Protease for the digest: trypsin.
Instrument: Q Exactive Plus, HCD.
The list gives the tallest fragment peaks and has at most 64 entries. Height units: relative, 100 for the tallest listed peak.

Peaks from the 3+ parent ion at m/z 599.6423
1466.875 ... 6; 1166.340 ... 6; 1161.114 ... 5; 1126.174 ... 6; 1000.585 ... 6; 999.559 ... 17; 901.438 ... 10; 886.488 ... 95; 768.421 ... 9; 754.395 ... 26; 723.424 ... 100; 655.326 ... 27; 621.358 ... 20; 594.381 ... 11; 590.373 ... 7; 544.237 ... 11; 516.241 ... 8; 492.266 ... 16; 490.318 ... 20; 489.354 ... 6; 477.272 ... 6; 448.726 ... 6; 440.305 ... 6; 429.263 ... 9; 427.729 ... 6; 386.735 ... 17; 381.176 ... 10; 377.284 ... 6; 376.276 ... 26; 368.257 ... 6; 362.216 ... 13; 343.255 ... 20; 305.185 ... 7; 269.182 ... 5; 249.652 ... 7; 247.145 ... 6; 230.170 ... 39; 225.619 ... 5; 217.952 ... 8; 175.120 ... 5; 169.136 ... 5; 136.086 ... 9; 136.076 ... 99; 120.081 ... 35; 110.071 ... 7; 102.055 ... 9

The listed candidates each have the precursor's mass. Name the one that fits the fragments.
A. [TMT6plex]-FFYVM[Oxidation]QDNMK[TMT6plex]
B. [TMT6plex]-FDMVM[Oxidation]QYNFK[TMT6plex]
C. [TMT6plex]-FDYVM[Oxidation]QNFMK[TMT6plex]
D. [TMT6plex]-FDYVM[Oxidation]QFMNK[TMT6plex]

Chosen: D ([TMT6plex]-FDYVM[Oxidation]QFMNK[TMT6plex]).

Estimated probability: 99%
Peaks accounted for: imm. F at 120.08, imm. Y at 136.08, tag ion at 230.17, y1 at 376.28, y2 at 490.32, b2 at 492.27, y3 at 621.36, b3 at 655.33, b4 at 754.40, y4 at 768.42, b5 at 901.44